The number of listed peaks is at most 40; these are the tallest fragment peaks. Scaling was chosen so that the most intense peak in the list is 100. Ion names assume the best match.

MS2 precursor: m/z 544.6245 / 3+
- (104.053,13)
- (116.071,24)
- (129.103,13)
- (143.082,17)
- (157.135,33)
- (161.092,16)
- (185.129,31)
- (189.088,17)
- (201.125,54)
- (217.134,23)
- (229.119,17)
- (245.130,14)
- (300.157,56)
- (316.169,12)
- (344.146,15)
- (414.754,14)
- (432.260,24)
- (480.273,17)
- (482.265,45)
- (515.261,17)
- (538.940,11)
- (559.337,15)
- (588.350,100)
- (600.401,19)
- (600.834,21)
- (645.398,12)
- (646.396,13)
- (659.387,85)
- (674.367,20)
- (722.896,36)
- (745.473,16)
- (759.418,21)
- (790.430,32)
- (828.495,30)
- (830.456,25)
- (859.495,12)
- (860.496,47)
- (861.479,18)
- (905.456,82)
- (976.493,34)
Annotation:
- y5, 559.337
- y7 +AE, 759.418
- y8 +A, 830.456
- b2 +ST, 189.088
- y1-H2O, 129.103
- a2, 161.092
- precursor-NH3 3+, 538.940
Possible sequences:
1) STPFAAQVAAENAARK, 0.90
Mods: none
Precursor mass error: +5.5 ppm
Intensity explained: 11%
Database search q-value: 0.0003
Observed mass: 1630.852 Da

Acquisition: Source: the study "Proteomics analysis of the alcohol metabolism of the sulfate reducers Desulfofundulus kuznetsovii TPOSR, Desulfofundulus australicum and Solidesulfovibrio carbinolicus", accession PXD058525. The sample: material: cells; genotype: wild type; treatment: electron donor: ethanol; dose: 20 mM; medium: sulfate basal medium with cobalt and vitamin B12; time: mid-exponential phase. The proteins had been digested by trypsin. Instrument = Orbitrap Exploris 480; fragmentation = HCD.